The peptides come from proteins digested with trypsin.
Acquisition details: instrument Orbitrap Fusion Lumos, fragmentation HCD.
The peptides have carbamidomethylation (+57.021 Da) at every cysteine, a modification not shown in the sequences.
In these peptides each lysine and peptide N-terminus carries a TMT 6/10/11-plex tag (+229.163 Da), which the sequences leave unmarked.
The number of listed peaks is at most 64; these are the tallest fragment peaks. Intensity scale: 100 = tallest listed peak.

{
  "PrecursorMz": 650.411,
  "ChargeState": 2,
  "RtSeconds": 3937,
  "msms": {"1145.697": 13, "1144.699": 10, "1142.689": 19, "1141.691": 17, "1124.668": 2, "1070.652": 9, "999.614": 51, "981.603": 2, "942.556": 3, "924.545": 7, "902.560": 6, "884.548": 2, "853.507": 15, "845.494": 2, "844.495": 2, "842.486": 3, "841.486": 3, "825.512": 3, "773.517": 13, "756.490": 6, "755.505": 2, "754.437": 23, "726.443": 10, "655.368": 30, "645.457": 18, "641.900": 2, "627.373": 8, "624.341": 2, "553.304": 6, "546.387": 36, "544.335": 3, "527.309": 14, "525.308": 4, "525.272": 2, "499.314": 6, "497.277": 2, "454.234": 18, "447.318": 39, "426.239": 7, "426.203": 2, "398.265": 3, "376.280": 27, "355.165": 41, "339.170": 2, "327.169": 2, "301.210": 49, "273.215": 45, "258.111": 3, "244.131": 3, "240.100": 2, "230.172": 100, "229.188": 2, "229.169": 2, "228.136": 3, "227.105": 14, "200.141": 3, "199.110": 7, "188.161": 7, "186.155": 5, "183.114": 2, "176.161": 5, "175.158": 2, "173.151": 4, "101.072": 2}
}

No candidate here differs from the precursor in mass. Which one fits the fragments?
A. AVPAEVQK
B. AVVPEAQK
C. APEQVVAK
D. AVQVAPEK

C, sequence APEQVVAK.

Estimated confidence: 99%
Assignments: Q immonium at 101.072, int(PE-28) at 199.110, int(QV-28) at 200.141, int(PE) at 227.105, int(QV) at 228.136, intact tag at 230.172, int(EQ-18) at 240.100, int(EQ) at 258.111, a1 at 273.215, b1 at 301.210, int(PEQ) at 355.165, y1 at 376.280, b2 at 398.265, y2 at 447.318, int(PEQV) at 454.234, a3 at 499.314, b3 at 527.309, y3 at 546.387, int(PEQVV) at 553.304, int(PEQVVA) at 624.341, a4 at 627.373, prec-17(2+) at 641.900, y4 at 645.457, b4 at 655.368, a5 at 726.443, b5 at 754.437, y5-17 at 756.490, y5 at 773.517, a6 at 825.512, b6 at 853.507, y6-18 at 884.548, y6 at 902.560, b7 at 924.545, y7-18 at 981.603, y7 at 999.614